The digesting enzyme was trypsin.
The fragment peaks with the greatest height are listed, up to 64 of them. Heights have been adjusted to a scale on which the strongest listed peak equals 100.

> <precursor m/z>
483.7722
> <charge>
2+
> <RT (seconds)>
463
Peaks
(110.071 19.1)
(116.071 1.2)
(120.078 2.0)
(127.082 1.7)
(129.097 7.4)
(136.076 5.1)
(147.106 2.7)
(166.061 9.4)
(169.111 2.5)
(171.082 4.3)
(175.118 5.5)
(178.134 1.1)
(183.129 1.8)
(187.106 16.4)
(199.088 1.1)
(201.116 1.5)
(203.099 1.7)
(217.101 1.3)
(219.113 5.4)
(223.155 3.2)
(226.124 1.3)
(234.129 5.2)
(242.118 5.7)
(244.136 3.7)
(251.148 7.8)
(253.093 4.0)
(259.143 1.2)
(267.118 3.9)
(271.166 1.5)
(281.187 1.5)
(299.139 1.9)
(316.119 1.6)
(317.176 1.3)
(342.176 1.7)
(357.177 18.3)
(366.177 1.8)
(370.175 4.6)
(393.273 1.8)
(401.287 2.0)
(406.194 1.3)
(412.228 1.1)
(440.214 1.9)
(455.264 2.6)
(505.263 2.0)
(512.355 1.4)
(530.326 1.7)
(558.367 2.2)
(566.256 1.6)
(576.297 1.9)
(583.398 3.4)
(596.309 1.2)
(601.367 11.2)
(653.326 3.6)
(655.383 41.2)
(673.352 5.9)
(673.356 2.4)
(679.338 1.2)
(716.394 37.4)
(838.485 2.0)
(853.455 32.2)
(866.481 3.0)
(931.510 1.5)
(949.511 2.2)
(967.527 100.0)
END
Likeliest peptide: IHDAELLR
Est. probability: 0.99
Close rivals: n/a
Mods: none
Molecular formula: C42H71N13O13
Matched intensity: 30%
Cleavages seen: 7 of 7
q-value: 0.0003
Observed mass: 965.530 Da
Matched peaks:
imm H 110.071
y1 175.118
b4(2+) 219.113
a2 223.155
b2 251.148
b3 366.177
y3 401.287
y4 530.326
b5 566.256
y5 601.367
b6 679.338
y6 716.394
y7 853.455
Likely also present: YMPAVGDSK (2+, m/z 484.23): y4 406.194, y5 505.263, y6 576.297, y7 673.352